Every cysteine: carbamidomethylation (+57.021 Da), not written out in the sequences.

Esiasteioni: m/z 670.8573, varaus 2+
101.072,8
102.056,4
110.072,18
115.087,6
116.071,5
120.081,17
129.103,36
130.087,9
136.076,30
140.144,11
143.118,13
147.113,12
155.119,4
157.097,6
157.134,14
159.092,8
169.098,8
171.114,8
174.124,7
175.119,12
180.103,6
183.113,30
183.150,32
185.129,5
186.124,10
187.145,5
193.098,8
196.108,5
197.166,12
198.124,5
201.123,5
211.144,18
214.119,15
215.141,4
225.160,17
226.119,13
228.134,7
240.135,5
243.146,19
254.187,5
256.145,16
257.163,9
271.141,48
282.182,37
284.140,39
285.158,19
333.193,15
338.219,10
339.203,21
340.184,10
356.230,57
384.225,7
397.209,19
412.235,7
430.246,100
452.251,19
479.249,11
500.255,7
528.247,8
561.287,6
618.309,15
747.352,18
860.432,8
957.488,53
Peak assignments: 430.246 [y3]; 356.230 [a5]; 957.488 [y8]; 271.141 [b4]; 129.103 [y1-H2O]; 397.209 [internal PIEG]; 243.146 [a4]; 747.352 [y6]; 333.193 [y2]; 618.309 [y5]; 214.119 [b3]; 147.113 [y1]; 479.249 [y8++]; 186.124 [a3]; 130.087 [y1-NH3]; 860.432 [y7]; 528.247 [internal PIEGM]; 159.092 [Imm-W]; 384.225 [b5]; 412.235 [y3-H2O]; 561.287 [y4]; 196.108 [b3-H2O]; 102.056 [Imm-E]
Top hit: GGVGLPIEGMPWK 99%
PTMs: none; Formula: C62H97N15O16S; Precursor error: +3.1 ppm; Intensity explained: 48%; Protein: Putative Cytochrome c (NITMOv2_0739, A0A0K2G8B3); Protein's organism: Nitrospira moscoviensis; Neutral mass: 1339.700 Da

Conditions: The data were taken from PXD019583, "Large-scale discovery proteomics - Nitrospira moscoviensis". The sample comes from Nitrospira moscoviensis. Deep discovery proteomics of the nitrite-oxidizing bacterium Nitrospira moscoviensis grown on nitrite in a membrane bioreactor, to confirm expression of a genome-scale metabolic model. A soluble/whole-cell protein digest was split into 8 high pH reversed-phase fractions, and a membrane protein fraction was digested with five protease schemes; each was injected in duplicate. Sample details: strain: M-1; genome: NZ_CP011801.1; material: cells; medium: NOB mineral salts medium with nitrite; setting: membrane bioreactor, steady state; extract: membrane protein fraction (DDM solubilised). The enzyme used for digestion was trypsin. Acquisition instrument: Q Exactive.